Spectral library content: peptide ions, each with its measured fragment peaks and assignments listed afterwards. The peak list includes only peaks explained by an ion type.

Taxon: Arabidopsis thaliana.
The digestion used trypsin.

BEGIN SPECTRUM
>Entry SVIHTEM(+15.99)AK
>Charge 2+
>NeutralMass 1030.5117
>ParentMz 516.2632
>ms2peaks
ion at 147.112, 126 (y1)
ion at 159.112, 999 (a2)
ion at 187.107, 501 (b2)
ion at 218.150, 64 (y2)
ion at 239.114, 136 (int. HT)
ion at 251.149, 220 (int. IH)
ion at 301.187, 136 (y3-CH4SO)
ion at 334.670, 71 (y6-CH4SO(2+))
ion at 357.664, 186 (y6-H2O(2+))
ion at 365.185, 165 (y3)
ion at 366.669, 526 (y6(2+))
ion at 409.257, 59 (a4)
ion at 414.208, 285 (y7-H2O(2+))
ion at 423.212, 270 (y7(2+))
ion at 437.250, 160 (b4)
ion at 484.263, 205 (parent-CH4SO(2+))
ion at 494.228, 53 (y4)
ion at 507.258, 265 (parent-H2O(2+))
ion at 531.277, 476 (y5-CH4SO)
ion at 595.275, 842 (y5)
ion at 668.336, 618 (y6-CH4SO)
ion at 714.324, 127 (y6-H2O)
ion at 732.333, 830 (y6)
ion at 781.416, 354 (y7-CH4SO)
ion at 814.375, 54 (b7)
ion at 845.416, 396 (y7)
END SPECTRUM
P(correct): 0.99

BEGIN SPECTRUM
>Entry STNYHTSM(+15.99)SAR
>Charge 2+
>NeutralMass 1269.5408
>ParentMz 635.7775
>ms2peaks
ion at 161.092, 66 (a2)
ion at 171.077, 68 (b2-H2O)
ion at 175.119, 229 (y1)
ion at 189.087, 71 (b2)
ion at 239.114, 50 (int. HT)
ion at 285.120, 198 (b3-H2O)
ion at 303.132, 330 (b3)
ion at 371.187, 243 (y7-CH4SO(2+))
ion at 394.180, 146 (y7-H2O(2+))
ion at 403.183, 85 (y7(2+))
ion at 416.225, 60 (y4-CH4SO)
ion at 438.201, 57 (a4)
ion at 466.193, 59 (b4)
ion at 484.719, 96 (y8(2+))
ion at 503.258, 328 (y5-CH4SO)
ion at 532.737, 64 (y9-H2O(2+))
ion at 541.740, 247 (y9(2+))
ion at 567.253, 301 (y5)
ion at 603.783, 581 (parent-CH4SO(2+))
ion at 604.302, 999 (y6-CH4SO)
ion at 626.771, 176 (parent-H2O(2+))
ion at 627.266, 303 (parent-NH3(2+))
ion at 668.304, 679 (y6)
ion at 704.299, 53 (b6)
ion at 741.364, 865 (y7-CH4SO)
ion at 805.361, 648 (y7)
ion at 904.430, 235 (y8-CH4SO)
ion at 968.426, 148 (y8)
ion at 1018.464, 130 (y9-CH4SO)
END SPECTRUM
P(correct): 0.99

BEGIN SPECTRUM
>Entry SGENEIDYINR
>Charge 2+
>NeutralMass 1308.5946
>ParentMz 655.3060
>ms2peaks
ion at 145.061, 95 (b2)
ion at 175.119, 90 (y1)
ion at 226.082, 124 (int. EN-H2O)
ion at 244.093, 114 (int. EN)
ion at 274.102, 106 (b3)
ion at 371.123, 134 (b4-NH3)
ion at 402.243, 162 (y3)
ion at 500.161, 140 (b5-NH3)
ion at 517.187, 227 (b5)
ion at 565.309, 362 (y4)
ion at 680.337, 999 (y5)
ion at 793.421, 927 (y6)
ion at 922.456, 311 (y7)
END SPECTRUM
P(correct): 0.99